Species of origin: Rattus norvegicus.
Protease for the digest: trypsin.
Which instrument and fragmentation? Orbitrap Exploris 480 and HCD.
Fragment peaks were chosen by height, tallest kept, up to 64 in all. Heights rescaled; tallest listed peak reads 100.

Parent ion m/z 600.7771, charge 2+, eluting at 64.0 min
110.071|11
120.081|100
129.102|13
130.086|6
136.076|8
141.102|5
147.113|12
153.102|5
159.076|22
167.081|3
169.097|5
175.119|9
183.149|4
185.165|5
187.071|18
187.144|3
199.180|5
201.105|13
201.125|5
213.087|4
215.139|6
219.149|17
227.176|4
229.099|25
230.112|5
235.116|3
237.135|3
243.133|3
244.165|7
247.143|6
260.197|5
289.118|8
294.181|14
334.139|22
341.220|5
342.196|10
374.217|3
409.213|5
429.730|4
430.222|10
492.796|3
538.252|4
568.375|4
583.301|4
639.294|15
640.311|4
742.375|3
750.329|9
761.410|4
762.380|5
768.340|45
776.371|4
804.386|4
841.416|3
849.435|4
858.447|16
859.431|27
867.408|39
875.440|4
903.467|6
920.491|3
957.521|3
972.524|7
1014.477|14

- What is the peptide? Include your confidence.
  DAFVETEDFK
Conf.: secure
Also possible: none close

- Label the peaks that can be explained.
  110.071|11 ?
120.081|100 Imm-F
129.102|13 y1-H2O
130.086|6 y1-NH3
136.076|8 ?
141.102|5 ?
147.113|12 y1
153.102|5 ?
159.076|22 a2
167.081|3 ?
169.097|5 ?
175.119|9 ?
183.149|4 ?
185.165|5 ?
187.071|18 b2
187.144|3 ?
199.180|5 ?
201.105|13 ?
201.125|5 ?
213.087|4 ?
215.139|6 ?
219.149|17 internal-FV-CO
227.176|4 ?
229.099|25 ?
230.112|5 ?
235.116|3 ?
237.135|3 ?
243.133|3 ?
244.165|7 ?
247.143|6 internal-FV
260.197|5 ?
289.118|8 ?
294.181|14 y2
334.139|22 b3
341.220|5 ?
342.196|10 ?
374.217|3 ?
409.213|5 ?
429.730|4 ?
430.222|10 ?
492.796|3 ?
538.252|4 y4
568.375|4 ?
583.301|4 ?
639.294|15 y5
640.311|4 ?
742.375|3 ?
750.329|9 y6-H2O
761.410|4 ?
762.380|5 ?
768.340|45 y6
776.371|4 ?
804.386|4 ?
841.416|3 ?
849.435|4 ?
858.447|16 ?
859.431|27 ?
867.408|39 y7
875.440|4 ?
903.467|6 ?
920.491|3 ?
957.521|3 ?
972.524|7 ?
1014.477|14 y8

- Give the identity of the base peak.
  You are looking at Imm-F at m/z 120.081, which corresponds to the immonium ion of phenylalanine.

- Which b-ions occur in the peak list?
  b2 and b3.